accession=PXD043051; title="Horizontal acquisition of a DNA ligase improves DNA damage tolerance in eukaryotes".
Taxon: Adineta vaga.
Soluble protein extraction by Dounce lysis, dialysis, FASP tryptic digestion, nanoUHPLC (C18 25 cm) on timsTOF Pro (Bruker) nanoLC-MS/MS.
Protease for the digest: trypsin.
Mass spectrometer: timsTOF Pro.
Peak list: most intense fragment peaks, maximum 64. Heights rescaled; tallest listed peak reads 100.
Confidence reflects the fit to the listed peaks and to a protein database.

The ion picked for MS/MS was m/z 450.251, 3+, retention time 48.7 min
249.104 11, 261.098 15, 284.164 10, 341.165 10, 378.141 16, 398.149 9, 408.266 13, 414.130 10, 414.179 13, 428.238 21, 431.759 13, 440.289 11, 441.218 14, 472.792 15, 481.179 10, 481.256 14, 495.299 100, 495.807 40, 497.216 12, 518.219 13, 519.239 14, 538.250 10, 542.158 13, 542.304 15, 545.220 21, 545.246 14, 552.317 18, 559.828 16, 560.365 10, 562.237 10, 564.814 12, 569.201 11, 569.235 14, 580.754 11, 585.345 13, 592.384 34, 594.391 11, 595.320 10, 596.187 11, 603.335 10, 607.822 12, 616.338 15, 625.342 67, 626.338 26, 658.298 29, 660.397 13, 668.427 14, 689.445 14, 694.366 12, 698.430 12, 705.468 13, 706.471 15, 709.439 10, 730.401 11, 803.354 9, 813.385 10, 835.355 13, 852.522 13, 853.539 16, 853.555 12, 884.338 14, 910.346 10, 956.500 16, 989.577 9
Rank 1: VMEHFIK[Carbamidomethyl]LFK, moderate; alternatively VMEHFIKLFK[Carbamidomethyl], very weak
Same sequence; the site is what is uncertain.
Neutral mass: 1347.731 Da
Peak assignments (best match):
y4 592.38
y5 705.47
y6 852.52
y7 989.58
y7(2+) 495.30
y8(2+) 559.83
y9(2+) 625.34
b4 497.22
y9-18(2+) 616.34
int(MEH) 398.15
int(EHF) 414.18
int(MEHF) 545.22